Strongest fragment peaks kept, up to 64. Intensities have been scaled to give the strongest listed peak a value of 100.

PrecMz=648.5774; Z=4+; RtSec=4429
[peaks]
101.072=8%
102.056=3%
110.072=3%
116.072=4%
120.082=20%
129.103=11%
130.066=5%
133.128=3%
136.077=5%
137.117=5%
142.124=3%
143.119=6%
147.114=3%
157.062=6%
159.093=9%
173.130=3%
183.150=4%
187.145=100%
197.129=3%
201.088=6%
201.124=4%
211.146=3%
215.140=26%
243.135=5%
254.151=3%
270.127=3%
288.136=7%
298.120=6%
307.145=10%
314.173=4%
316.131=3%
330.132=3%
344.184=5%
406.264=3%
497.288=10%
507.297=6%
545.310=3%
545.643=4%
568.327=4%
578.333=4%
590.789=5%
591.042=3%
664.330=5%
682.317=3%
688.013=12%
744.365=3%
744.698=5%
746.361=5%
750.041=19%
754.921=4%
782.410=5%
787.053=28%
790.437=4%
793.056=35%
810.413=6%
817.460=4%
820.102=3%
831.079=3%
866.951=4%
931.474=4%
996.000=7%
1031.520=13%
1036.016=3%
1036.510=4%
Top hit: TIEWAEEIKKIEEAEREAEC[Carbamidomethyl]K (near certain, 99%)
Monoisotopic mass: 2590.2585 Da
Error: +8.5 ppm
Bond coverage: 11 of 20
Protein's organism: Homo sapiens
Order taken from the database: T1-I2, I11-E19
Fragment assignments: 187.145 a2; 793.056 y19^3; 215.140 b2; 750.041 y18^3; 1031.520 y17^2; 688.013 y17^3; 129.103 y1-18; 307.145 y2; 159.093 immonium W; 288.136 int. EW-28; 996.000 y16^2; 201.088 int. AE; 810.413 y13^2; 298.120 int. EW-18; 243.135 int. IE; 344.184 b3; 746.361 y12^2; 664.330 y16^3; 866.951 y14^2; 931.474 y15^2; 330.132 int. AEE; 102.056 immonium E; 682.317 y11^2; 147.114 y1; 197.129 b2-18; 316.131 int. EW

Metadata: This one is from Homo sapiens. Sample details: extract: whole proteome; method: triplex SILAC (light/medium/heavy), basic reversed-phase fractionation, Q Exactive; silac mix: light DMSO, medium lenalidomide 1 uM, heavy lenalidomide 10 uM; fraction: 20. Peptides were produced with trypsin as the protease. Fragmentation used: HCD.